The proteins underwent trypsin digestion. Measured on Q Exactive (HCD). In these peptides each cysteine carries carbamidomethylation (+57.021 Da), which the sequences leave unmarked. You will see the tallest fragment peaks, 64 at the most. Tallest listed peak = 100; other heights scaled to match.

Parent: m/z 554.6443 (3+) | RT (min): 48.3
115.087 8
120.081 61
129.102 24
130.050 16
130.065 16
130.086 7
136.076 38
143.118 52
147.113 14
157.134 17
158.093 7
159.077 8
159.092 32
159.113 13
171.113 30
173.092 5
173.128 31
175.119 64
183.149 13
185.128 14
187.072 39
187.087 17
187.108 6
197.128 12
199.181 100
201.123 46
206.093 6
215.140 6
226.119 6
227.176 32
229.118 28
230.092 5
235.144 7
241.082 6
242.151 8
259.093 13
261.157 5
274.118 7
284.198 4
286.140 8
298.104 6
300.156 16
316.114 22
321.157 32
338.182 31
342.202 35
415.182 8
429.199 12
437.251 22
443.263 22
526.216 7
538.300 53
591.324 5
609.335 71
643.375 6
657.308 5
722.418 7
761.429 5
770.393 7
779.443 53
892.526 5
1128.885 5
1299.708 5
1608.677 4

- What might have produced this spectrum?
  LIDLGEEIGLATVYR (prob. 0.99)

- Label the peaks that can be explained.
  175.12 (y1); 338.18 (y2); 437.25 (y3); 538.30 (y4); 609.34 (y5); 722.42 (y6); 779.44 (y7); 892.53 (y8); 227.18 (b2); 342.20 (b3); 770.39 (b7); 158.09 (y1-NH3); 321.16 (y2-NH3); 591.32 (y5-H2O); 761.43 (y7-H2O); 199.18 (a2); 143.12 (internal-LG-CO); 157.13 (internal-LA-CO); 159.08 (internal-GE-CO); 171.11 (internal-LG); 173.09 (internal-AT); 173.13 (internal-TV-CO); 185.13 (internal-LA); 187.07 (internal-GE); 201.12 (internal-TV); 229.12 (internal-ID); 241.08 (internal-EE-H2O); 242.15 (internal-GLA); 259.09 (internal-EE); 284.20 (internal-IGL); 286.14 (internal-DLG); 298.10 (internal-GEE-H2O); 300.16 (internal-LGE); 316.11 (internal-GEE); 415.18 (internal-DLGE); 429.20 (internal-LGEE); 136.08 (imm Y)

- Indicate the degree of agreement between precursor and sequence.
  Theory gives m/z 554.6418; the error is then +4.5 ppm.

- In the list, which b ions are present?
  b2, b3 and b7.